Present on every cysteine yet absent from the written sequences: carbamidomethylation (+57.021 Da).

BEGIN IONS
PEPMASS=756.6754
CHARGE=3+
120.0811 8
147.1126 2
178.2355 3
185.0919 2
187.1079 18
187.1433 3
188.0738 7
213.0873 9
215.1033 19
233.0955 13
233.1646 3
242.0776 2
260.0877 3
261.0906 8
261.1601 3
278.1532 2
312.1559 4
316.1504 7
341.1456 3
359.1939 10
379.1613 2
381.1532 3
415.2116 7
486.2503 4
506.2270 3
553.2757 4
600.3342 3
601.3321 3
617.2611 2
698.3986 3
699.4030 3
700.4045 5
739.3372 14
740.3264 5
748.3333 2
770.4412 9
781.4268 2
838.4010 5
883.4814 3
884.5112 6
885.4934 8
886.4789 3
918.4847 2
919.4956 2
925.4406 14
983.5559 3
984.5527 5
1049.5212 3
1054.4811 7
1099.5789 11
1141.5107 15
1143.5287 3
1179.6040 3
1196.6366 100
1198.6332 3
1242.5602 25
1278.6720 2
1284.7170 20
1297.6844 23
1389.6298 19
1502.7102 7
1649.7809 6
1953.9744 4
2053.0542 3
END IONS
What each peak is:
1242.5602	y12
1389.6298	y13
1141.5107	y11
739.3372	y7
925.4406	y9
233.0955	a2
359.1939	y3
261.0906	b2
120.0811	immonium F
1502.7102	y14
1054.4811	y10
316.1504	internal-ESV
1649.7809	y15
838.4010	y8
553.2757	y5
381.1532	internal-GEGH
260.0877	internal-DGS
147.1126	y1
242.0776	internal-DGS-H2O
Interpretation: MEDGSVFLFTSESVGEGHPDK - 0.99
Mods: none
Molecular formula: C98H146N24O36S
Precursor mass error: -0.4 ppm
Bond coverage: 13 of 20
Taxon: Trichoplusia ni
Cleavage: one end was not made by the enzyme

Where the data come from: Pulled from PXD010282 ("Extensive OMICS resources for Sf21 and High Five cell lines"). Species listed for the study: Spodoptera frugiperda and Trichoplusia ni. Experimental condition: strain: High Five; material: cells; extract: tryptic peptides, high pH reversed-phase prefractionated; method: MaxQuant Andromeda peak list, HCD FTMS. Digested with trypsin. The software merged each recognised isotope cluster into one peak at charge 1.